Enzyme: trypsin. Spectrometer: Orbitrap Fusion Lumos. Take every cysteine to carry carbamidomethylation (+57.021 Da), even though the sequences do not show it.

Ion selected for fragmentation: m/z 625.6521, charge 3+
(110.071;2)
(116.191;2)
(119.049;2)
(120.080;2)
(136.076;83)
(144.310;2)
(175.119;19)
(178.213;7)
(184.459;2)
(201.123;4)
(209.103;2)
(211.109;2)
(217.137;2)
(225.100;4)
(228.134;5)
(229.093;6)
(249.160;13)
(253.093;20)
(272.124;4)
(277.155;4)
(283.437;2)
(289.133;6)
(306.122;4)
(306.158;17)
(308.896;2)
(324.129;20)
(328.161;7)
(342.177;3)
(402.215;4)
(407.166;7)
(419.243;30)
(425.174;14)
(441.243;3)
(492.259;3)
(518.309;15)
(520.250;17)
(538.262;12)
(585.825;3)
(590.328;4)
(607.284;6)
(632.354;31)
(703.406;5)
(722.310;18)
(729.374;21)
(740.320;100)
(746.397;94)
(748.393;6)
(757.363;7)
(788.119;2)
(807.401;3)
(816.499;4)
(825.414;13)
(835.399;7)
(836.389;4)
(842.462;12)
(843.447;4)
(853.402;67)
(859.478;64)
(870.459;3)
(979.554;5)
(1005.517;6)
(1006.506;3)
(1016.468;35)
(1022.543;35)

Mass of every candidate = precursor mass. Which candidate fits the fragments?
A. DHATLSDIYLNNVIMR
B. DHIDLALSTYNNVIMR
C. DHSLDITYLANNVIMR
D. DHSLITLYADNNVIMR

Option A: DHATLSDIYLNNVIMR.

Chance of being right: 99%
Annotated peaks: {"imm. H": 110.071, "imm. Y": 136.076, "y_1": 175.119, "int. LS": 201.123, "int. HA": 209.103, "a_2": 225.100, "int. LN": 228.134, "int. NN": 229.093, "int. IY-CO": 249.160, "b_2": 253.093, "int. IY": 277.155, "y_2-NH3": 289.133, "b_3-H2O": 306.122, "y_2": 306.158, "b_3": 324.129, "int. NNV": 328.161, "int. LNN": 342.177, "y_3-NH3": 402.215, "b_4-H2O": 407.166, "y_3": 419.243, "b_4": 425.174, "int. LNNV": 441.243, "y_4": 518.309, "b_5-H2O": 520.250, "b_5": 538.262, "b_6-H2O": 607.284, "y_5": 632.354, "b_7-H2O": 722.310, "y_6-NH3": 729.374, "b_7": 740.320, "y_6": 746.397, "a_8": 825.414, "b_8-H2O": 835.399, "y_7-NH3": 842.462, "b_8": 853.402, "y_7": 859.478, "y_8-NH3": 1005.517, "b_9": 1016.468, "y_8": 1022.543}